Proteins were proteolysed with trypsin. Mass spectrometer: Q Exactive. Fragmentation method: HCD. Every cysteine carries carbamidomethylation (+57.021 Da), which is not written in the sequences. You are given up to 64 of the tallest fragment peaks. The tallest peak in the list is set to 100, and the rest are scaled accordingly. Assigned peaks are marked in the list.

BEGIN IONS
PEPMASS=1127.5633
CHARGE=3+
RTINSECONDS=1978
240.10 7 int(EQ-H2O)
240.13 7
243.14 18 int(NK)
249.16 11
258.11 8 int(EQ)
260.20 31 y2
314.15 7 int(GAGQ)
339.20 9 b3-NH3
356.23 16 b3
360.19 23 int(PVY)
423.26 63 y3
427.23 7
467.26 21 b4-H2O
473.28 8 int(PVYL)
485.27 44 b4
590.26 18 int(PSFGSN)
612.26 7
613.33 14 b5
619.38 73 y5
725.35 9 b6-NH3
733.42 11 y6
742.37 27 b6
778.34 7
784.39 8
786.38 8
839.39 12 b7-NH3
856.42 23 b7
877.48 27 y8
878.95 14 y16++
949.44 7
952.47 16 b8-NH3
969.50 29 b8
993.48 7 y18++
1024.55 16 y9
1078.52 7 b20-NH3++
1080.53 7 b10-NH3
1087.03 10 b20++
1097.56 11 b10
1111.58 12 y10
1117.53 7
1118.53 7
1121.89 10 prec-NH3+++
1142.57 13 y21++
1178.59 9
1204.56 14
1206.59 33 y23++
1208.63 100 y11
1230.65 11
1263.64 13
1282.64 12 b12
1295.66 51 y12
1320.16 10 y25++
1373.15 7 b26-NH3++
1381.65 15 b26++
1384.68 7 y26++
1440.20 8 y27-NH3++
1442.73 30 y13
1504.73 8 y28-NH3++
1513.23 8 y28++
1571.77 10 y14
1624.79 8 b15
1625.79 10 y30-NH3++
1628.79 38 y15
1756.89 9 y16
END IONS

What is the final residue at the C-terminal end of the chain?
Lysine, i.e. K.

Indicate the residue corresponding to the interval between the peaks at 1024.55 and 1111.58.
The separation is 87.03, consistent with serine (S) at residue mass 87.03.

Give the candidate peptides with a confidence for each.
  INKEQENIGAGQLNDKGEFSPSFGSNPVYLK | 99%

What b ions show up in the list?
b3, b4, b5, b6, b7, b8, b10, b12, b15, b20 and b26.

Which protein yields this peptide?
GlcNAc-binding protein A (gbpA, B6EQB6), residues 273 to 303.

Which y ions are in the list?
y2, y3, y5, y6, y8, y9, y10, y11, y12, y13, y14, y15, y16, y18, y21, y23, y25, y26 and y28.

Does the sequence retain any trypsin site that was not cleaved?
The sequence shows 2: after K3 and K16.